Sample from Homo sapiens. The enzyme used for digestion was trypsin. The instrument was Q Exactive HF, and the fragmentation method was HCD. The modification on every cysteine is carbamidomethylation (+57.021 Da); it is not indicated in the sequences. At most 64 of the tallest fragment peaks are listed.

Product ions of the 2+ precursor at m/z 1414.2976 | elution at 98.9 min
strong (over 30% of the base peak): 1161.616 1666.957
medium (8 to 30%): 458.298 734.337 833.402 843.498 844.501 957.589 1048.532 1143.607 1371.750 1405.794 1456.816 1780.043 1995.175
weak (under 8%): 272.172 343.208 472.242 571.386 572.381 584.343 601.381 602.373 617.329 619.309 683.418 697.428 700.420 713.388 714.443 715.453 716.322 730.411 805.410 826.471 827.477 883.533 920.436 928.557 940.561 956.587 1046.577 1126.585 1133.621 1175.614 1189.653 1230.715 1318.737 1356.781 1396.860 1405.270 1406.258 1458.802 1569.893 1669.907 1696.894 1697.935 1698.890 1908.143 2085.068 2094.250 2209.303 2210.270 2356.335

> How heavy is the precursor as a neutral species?
Mass (neutral) 2826.581 Da, computed as (m/z − 1.00728) × 2.

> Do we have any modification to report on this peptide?
Modifications to report: none.

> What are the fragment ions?
y2 +PR (272.172) | y3 +A (343.208) | y7 (683.418) | y9 +SL (883.533) | y12 +YAL (1230.715) | y14 +PE (1456.816) | y15 +I (1569.893) | y16 +P (1666.957) | y17 +L (1780.043) | y18 +K (1908.143) | y19 +S (1995.175) | y20 +V (2094.250) | y22 +FD (2356.335) | y25²⁺ +KEV (1356.781) | b4 (472.242) | b5 +F (619.309) | b6 +D (734.337) | b7 +V (833.402) | b8 +S (920.436) | b9 +K (1048.532) | b10 +L (1161.616) | b12 +PI (1371.750) | b6-H2O (716.322) | b10-H2O (1143.607) | b25-NH3²⁺ (1318.737) | a7 (805.410) | a10 (1133.621) | parent-H2O²⁺ (1405.270) | parent-NH3²⁺ (1405.794)

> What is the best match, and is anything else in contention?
{"DKEVFDVSKLPIPEYALSLGLAVAPR": 0.99}

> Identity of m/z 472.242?
That peak, m/z 472.242, is b4: the first 4 residues (DKEV), charge 1+.

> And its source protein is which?
Probable ATP-dependent RNA helicase DDX10 (DDX10, Q13206), residues 484 to 509.